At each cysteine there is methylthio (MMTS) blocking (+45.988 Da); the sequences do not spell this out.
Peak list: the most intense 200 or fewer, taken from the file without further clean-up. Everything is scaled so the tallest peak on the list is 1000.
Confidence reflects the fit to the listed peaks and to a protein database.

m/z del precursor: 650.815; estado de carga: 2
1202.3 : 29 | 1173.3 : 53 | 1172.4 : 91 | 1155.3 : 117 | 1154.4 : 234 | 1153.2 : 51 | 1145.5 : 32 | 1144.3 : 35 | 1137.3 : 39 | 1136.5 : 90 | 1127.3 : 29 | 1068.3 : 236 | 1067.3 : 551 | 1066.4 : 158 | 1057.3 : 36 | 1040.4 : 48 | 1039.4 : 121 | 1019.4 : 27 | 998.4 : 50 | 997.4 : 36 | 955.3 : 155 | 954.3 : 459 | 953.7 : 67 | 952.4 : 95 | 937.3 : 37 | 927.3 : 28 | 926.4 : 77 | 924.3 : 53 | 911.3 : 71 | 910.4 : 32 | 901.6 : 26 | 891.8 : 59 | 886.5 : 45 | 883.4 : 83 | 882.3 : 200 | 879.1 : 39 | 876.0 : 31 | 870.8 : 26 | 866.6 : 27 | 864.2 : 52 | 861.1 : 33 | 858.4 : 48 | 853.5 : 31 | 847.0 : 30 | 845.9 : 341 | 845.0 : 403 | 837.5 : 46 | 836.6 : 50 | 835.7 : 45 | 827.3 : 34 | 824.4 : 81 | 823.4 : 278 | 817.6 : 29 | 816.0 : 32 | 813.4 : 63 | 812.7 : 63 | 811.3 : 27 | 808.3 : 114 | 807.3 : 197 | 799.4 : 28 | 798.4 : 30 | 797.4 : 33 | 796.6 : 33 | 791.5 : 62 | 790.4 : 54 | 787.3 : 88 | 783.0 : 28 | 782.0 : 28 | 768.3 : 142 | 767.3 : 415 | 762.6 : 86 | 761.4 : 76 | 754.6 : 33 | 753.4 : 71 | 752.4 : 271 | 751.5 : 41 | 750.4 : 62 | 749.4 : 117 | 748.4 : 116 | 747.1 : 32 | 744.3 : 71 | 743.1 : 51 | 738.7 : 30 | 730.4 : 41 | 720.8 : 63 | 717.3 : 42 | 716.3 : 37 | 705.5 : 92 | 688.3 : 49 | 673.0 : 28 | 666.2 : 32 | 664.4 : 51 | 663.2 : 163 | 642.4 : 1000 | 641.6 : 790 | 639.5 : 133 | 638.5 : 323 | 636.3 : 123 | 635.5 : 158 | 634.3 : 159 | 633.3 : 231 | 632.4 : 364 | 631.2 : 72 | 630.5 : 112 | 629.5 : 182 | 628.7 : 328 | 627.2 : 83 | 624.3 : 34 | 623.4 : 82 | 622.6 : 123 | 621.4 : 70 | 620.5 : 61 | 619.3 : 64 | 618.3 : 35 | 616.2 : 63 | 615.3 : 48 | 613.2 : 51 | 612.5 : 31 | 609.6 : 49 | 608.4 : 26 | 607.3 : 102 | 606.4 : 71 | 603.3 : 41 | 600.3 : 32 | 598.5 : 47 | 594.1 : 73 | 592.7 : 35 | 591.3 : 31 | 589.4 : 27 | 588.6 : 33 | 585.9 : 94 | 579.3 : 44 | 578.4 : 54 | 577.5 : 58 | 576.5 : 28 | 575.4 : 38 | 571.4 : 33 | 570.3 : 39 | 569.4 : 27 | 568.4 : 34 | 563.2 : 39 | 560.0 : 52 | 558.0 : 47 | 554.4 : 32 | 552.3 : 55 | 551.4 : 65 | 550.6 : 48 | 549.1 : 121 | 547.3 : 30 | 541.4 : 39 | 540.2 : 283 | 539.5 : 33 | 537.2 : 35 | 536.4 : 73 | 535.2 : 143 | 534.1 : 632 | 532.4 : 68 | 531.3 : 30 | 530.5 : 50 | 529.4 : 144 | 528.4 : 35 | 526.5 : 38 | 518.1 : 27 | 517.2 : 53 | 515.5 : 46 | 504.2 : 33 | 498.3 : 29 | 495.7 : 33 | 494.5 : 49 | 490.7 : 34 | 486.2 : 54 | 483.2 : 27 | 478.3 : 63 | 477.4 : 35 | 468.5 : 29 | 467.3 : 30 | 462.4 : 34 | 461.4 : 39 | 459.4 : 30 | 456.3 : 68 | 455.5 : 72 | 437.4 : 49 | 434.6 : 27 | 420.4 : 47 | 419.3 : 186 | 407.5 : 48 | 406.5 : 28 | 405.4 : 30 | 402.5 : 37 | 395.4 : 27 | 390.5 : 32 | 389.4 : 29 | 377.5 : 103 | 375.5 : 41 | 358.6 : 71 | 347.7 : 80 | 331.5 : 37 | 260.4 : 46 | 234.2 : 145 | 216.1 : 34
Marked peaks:
y2: 234.2
b3: 419.3
b3 iso1: 420.4
b4-17: 517.2
b4: 534.1
b4 iso1: 535.2
y6: 638.5
y6 iso1: 639.5
precursor-18^2+: 641.6
b5: 663.2
b5 iso1: 664.4
y7-18: 749.4
y7: 767.3
y7 iso1: 768.3
b7: 807.3
b7 iso1: 808.3
y8: 882.3
y8 iso1: 883.4
b8: 954.3
b8 iso1: 955.3
y9: 997.4
b9: 1067.3
b9 iso1: 1068.3
b10-18: 1136.5
b10: 1154.4
b10 iso1: 1155.3
Rank 1: RFDDESGFLSK
Match confidence: 0.99
Other contenders: nothing close
Molecular formula: C57H85N15O20
Cleavages seen: 8 of 10
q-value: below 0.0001
Organism: Bemisia tabaci
Precursor neutral mass: 1299.615 Da

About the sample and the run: The sample comes from Bemisia tabaci. Adults ground in liquid nitrogen, TCA-acetone precipitation, urea solubilisation, DTT reduction, MMTS blocking, trypsin digestion, SPE desalting; nanoLC C18 on LTQ Orbitrap Velos, top-10 DDA, triplicate injections with blanks. The sample: material: whole adult insects; medium: cotton seedlings. The enzyme used for digestion was trypsin. These spectra were measured on LTQ Orbitrap Velos. Fragments were measured at unit resolution, so match them within 0.5 m/z.